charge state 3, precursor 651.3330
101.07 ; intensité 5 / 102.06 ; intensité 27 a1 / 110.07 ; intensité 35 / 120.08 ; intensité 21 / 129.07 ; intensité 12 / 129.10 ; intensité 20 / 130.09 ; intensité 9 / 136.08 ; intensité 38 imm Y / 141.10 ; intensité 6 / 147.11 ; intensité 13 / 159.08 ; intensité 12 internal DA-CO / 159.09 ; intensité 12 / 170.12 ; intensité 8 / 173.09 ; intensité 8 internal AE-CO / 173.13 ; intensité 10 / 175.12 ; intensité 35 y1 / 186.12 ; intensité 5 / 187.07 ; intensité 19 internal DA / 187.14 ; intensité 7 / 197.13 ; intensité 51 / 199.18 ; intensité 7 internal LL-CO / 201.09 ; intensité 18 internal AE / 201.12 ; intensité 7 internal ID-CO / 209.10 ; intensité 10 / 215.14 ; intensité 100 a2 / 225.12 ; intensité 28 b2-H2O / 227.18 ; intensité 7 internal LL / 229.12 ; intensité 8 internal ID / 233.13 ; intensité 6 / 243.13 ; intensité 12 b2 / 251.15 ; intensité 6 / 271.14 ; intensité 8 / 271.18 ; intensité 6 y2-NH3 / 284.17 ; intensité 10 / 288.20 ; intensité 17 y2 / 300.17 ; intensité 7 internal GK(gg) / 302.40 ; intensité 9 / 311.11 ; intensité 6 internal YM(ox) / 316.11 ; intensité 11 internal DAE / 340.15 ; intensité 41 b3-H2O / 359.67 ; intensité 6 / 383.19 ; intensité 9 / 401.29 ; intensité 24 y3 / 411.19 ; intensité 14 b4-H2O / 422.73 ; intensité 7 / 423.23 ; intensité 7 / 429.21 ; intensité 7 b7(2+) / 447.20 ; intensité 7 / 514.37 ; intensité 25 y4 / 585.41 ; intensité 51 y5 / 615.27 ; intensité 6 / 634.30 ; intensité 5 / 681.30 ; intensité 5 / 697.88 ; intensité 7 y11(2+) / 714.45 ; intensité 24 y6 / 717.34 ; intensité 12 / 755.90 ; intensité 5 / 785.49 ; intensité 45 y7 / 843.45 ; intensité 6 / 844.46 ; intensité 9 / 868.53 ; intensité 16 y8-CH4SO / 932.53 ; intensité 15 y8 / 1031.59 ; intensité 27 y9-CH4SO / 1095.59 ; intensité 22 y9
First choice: EIDAEGK(gg)YM(ox)AEALLLR
Confidence: 99%
Lower-ranked matches: -
Monoisotopic mass: 1950.9721 Da
Intensity explained: 66%
Protein match: Mitochondrial import receptor subunit TOM70 (TOMM70, O94826)
Species: Homo sapiens

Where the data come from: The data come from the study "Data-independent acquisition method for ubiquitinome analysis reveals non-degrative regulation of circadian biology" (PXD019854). Organism: Homo sapiens. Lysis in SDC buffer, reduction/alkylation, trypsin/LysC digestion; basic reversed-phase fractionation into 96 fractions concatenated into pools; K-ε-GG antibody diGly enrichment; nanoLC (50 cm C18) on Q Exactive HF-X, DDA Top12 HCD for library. The sample: strain: U2OS; material: cells; treatment: MG132 (proteasome inhibitor); dose: 10 µM; time: 4 h; medium: DMEM with 10% fetal bovine serum; extract: diGly (K-ε-GG) antibody enrichment; fraction: pool P1. Proteins were digested with trypsin. Fragmented using HCD.